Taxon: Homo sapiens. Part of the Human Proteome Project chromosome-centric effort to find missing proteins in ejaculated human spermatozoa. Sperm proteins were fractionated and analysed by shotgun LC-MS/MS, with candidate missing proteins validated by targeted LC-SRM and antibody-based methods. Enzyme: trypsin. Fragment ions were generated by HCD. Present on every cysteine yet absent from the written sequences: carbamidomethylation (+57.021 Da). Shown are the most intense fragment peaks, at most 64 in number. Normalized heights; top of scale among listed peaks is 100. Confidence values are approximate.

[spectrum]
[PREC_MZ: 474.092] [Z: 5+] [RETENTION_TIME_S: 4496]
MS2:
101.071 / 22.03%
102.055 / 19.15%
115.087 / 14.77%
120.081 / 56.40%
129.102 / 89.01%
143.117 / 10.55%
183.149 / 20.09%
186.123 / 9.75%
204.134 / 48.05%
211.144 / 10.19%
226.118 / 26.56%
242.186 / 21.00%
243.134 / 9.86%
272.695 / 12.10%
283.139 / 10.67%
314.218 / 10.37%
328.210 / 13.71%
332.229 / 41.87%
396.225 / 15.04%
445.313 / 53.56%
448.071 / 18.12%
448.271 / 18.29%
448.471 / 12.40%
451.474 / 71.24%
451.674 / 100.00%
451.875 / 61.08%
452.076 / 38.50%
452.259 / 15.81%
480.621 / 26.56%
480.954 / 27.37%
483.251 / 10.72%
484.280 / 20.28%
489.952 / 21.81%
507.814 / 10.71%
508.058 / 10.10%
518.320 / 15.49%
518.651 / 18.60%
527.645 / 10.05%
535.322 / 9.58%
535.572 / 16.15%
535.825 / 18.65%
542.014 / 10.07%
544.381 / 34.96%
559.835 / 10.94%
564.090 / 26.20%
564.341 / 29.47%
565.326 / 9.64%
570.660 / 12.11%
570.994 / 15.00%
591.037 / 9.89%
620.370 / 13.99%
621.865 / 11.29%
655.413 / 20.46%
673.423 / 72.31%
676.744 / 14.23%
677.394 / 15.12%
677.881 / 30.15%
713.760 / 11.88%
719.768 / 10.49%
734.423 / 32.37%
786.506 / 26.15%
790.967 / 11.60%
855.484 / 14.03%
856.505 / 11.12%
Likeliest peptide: LPQGLSFAKRLQQLIEVLKGK 0.99
PTMs: none | Formula: C109H188N30O28 | Monoisotopic mass: 2365.4209 Da | Explained intensity: 64% | Protein match: Acrosin (ACR, P10323) | Protein positions: 378-398 | Measured neutral mass: 2365.424 Da | Order not fixed by the main ion series: L5-S6, A8-Q13, G20-K21
Identified fragments: y2 204.13; y3 332.23; y4 445.31; y5 544.38; y5++ 272.70; y6 673.42; y7 786.51; y14+++ 542.01; y15+++ 591.04; y18+++ 676.74; y20^5 451.47; b2 211.14; b4 396.23; b13++ 734.42; b13+++ 489.95; b14++ 790.97; b14+++ 527.65; y1-H2O 129.10; y2-H2O 186.12; y3-H2O 314.22; y6-H2O 655.41; y6-H2O++ 328.21; a2 183.15; internal PQG 283.14; imm(Q) 101.07; imm(E) 102.06; imm(F) 120.08; y20^5 iso1 451.67; y20^5 iso2 451.88; y20^5 iso3 452.08